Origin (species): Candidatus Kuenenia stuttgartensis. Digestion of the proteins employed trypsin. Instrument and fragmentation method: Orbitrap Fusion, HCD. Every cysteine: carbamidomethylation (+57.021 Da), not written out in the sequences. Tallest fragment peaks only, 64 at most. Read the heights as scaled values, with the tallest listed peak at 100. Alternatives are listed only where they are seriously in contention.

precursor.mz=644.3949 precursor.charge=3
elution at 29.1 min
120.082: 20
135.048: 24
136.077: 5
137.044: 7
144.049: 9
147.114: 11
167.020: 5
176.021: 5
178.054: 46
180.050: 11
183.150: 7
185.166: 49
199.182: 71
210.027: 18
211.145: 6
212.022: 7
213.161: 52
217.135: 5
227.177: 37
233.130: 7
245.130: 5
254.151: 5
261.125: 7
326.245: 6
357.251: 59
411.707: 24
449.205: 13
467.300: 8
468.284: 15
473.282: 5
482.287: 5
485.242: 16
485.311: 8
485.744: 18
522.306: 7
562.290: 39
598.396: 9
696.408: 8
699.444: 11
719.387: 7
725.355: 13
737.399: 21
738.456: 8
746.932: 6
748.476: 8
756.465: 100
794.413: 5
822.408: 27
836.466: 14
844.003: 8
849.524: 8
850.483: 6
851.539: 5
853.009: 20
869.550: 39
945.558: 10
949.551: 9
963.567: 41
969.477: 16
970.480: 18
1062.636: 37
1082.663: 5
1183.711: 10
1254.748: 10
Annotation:
- 756.465: y7
- 199.182: a2
- 357.251: y3
- 213.161: internal IV
- 185.166: internal IV-CO
- 963.567: b9
- 869.550: y8
- 1062.636: b10
- 227.177: b2
- 853.009: y16 2+
- 468.284: y4-NH3
- 699.444: y6
- 147.114: y1
- 945.558: b9-H2O
- 1183.711: y11
- 1254.748: y12
- 598.396: y5
- 467.300: y4-H2O
- 844.003: y16-H2O 2+
- 696.408: y13 2+
- 485.311: y4
- 849.524: b8
- 748.476: b7
- 738.456: y7-H2O
- 183.150: internal PI-CO
- 746.932: y14 2+
- 326.245: b3
- 211.145: internal PI
- 1082.663: y10
- 851.539: y8-H2O
- 473.282: b9-H2O 2+
- 482.287: b9 2+
Putative peptide: LIVLTHATNVLGTIQPIK
Estimated probability: 99%
Modified residues: none
Formula: C89H155N23O24
Precursor mass error: +0.7 ppm
Matched intensity: 61%
Cleavages seen: 15 of 17
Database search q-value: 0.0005
Protein: cysteine desulfurase (csdB, Q1Q0I8)
Location: 141-158
Precursor neutral mass: 1930.163 Da
Residues whose order the peaks leave open: P16-I17